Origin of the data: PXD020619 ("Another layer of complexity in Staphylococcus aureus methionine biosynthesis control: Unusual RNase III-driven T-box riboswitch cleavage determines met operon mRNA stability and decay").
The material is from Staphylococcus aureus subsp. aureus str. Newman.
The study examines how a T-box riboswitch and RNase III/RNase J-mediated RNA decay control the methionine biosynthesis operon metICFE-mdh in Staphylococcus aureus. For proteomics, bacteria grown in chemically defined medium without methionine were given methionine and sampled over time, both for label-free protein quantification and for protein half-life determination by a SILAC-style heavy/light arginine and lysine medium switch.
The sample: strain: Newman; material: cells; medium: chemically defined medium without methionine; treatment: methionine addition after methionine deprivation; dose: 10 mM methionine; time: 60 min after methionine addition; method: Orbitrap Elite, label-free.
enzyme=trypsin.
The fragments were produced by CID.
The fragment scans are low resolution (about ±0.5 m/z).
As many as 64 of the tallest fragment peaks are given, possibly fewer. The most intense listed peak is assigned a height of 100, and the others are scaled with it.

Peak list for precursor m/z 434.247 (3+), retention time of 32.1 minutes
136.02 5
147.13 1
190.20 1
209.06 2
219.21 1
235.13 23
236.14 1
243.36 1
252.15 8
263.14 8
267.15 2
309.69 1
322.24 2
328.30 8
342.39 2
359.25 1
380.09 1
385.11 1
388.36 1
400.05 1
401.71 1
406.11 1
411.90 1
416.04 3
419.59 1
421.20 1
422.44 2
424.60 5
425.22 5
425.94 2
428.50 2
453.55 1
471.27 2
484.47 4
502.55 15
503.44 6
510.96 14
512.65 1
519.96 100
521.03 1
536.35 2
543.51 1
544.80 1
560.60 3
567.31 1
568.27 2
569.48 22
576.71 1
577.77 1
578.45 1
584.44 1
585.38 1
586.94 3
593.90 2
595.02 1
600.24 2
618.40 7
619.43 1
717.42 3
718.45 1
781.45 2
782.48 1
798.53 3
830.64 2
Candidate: YVAHLVDDKIK (confidence 0.99)
Chemical formula: C60H97N15O17 | Calculated mass: 1299.7187 Da | Matched intensity: 59% | Bond coverage: 6 of 10 | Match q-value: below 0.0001
Ion assignments:
519.96 y9²⁺
235.13 a2
510.96 y9-H2O²⁺
263.14 b2
252.15 y4²⁺
618.40 y5
484.47 y8²⁺
416.04 y7²⁺
717.42 y6
798.53 b7
428.50 prec-H2O³⁺
830.64 y7
342.39 b6²⁺
718.45 y6 13C
619.43 y5 13C